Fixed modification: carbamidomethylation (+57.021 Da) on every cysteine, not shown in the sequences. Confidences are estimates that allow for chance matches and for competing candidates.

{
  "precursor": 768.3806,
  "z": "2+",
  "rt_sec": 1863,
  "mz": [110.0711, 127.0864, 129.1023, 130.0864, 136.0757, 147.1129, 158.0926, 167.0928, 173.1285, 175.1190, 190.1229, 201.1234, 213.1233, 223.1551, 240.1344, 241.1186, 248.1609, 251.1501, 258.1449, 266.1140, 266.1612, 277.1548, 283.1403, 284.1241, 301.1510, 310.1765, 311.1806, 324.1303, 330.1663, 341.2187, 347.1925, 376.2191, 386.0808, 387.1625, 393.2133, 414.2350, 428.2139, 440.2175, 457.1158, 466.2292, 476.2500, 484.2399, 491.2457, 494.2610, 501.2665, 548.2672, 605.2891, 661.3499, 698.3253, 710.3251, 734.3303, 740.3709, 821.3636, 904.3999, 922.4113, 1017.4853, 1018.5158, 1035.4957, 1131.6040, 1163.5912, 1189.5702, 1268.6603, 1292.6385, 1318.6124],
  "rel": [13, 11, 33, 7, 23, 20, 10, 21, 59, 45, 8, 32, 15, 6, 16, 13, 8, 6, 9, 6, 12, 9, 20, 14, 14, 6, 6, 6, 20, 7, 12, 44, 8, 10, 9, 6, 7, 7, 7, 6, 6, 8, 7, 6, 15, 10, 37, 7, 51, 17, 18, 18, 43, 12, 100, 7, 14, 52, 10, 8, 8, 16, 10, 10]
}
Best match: TVEK(carb)ITSEGGDGATK
Probability: 75%
Runners-up: (carb)-TVEKITSEGGDGATK 20%
The site of the modification is ambiguous.
Protein match: Neurofilament medium polypeptide (NEFM, P07197); Species: Homo sapiens
Assignments (first sequence): y1-H2O 129.10, y1-NH3 130.09, y1 147.11, a2 173.13, b2 201.12, y2 248.16, internal EK(carb)-H2O 283.14, internal EK(carb) 301.15, b3 330.17, y4 376.22, internal EK(carb)I 414.24, b4-NH3 484.24, y5 491.25, b4 501.27, y6 548.27, y7 605.29, y8 734.33, y9 821.36, y10-H2O 904.40, y10 922.41, y11-H2O 1017.49, y11 1035.50, y12-NH3 1189.57, y13-NH3 1318.61

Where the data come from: Material from Homo sapiens was analysed. Recorded for this sample: clinical group: histologically normal; time: adult; material: frontal cortex; extract: basic reversed-phase peptide fractionation; method: basic reversed-phase fractionation, LTQ Orbitrap Elite; fraction: 14. Proteins were digested with trypsin. How were the ions fragmented? By HCD.